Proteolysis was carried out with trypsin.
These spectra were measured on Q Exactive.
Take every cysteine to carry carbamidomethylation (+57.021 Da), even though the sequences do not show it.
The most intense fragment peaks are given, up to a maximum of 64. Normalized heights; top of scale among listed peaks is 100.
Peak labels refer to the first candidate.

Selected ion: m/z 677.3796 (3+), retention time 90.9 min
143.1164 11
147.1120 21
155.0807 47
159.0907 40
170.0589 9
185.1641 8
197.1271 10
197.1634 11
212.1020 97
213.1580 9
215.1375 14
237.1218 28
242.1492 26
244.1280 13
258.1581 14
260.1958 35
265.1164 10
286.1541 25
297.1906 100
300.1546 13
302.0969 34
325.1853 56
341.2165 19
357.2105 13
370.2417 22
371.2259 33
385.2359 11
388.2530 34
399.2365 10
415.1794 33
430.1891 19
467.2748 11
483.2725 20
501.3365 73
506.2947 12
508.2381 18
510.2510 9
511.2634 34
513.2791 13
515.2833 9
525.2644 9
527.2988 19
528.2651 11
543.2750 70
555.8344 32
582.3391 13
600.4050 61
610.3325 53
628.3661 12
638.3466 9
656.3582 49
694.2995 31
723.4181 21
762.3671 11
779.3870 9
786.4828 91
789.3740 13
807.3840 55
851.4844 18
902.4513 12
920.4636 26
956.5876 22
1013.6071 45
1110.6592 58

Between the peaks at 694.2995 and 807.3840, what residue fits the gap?
The observed gap, 113.0845, agrees with the residue mass of leucine or isoleucine (L/I), 113.0841.

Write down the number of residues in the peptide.
18 residues long.

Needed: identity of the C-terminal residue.
Lysine (K)

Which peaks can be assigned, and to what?
147.1120: y(1); 260.1958: y(2); 388.2530: y(3); 501.3365: y(4); 600.4050: y(5); 786.4828: y(6); 956.5876: y(8); 1013.6071: y(9); 1110.6592: y(10); 555.8344: y(10)^2+; 265.1164: b(2); 508.2381: b(4); 694.2995: b(6); 807.3840: b(7); 920.4636: b(8); 370.2417: y(3)-H2O; 371.2259: y(3)-NH3; 385.2359: y(6)-NH3^2+; 789.3740: b(7)-H2O; 902.4513: b(8)-H2O; 237.1218: a(2); 779.3870: a(7); 155.0807: internal-PG; 185.1641: internal-VI-CO; 212.1020: internal-PGG; 213.1580: internal-VI; 242.1492: internal-IQ; 244.1280: internal-KD; 258.1581: internal-WV-CO; 286.1541: internal-WV; 300.1546: internal-GEL; 302.0969: internal-DGE; 325.1853: internal-LPGG; 341.2165: internal-VIQ; 399.2365: internal-IWV; 415.1794: internal-DGEL; 430.1891: internal-KDGE; 511.2634: internal-PGGIW; 610.3325: internal-PGGIWV; 159.0907: Imm-W

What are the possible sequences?
TYKDGELLPGGIWVIQLK, probability 99%

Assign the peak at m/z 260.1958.
m/z 260.1958 = y(2); the last 2 residues (LK), charge 1+.

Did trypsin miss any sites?
1 in total, after K3.

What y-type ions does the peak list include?
y1, y2, y3, y4, y5, y6, y8, y9 and y10.